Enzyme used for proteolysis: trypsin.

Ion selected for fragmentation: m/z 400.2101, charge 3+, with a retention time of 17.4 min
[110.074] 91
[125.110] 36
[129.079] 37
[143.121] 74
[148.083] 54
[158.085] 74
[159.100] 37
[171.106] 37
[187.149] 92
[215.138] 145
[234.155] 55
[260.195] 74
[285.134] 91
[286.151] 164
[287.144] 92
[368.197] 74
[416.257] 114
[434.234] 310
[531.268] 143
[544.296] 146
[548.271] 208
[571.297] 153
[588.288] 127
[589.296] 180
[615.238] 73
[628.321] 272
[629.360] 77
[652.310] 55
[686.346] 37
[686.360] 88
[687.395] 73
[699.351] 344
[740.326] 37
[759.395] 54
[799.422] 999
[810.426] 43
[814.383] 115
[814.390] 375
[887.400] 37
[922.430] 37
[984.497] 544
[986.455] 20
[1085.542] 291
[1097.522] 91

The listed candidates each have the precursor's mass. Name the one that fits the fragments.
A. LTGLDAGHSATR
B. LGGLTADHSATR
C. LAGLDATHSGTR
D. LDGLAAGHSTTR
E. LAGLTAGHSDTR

Candidate A: LTGLDAGHSATR. How many b and y ions does each candidate match? 9 for A, 6 for B, 1 for C, 3 for D and 1 for E.

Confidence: 0.99
Ions assigned: 434.234 -> y4; 286.151 -> y5 2+; 699.351 -> y7; 814.383 -> y8; 984.497 -> y10; 1085.542 -> y11; 215.138 -> b2; 571.297 -> b6; 628.321 -> b7; 187.149 -> a2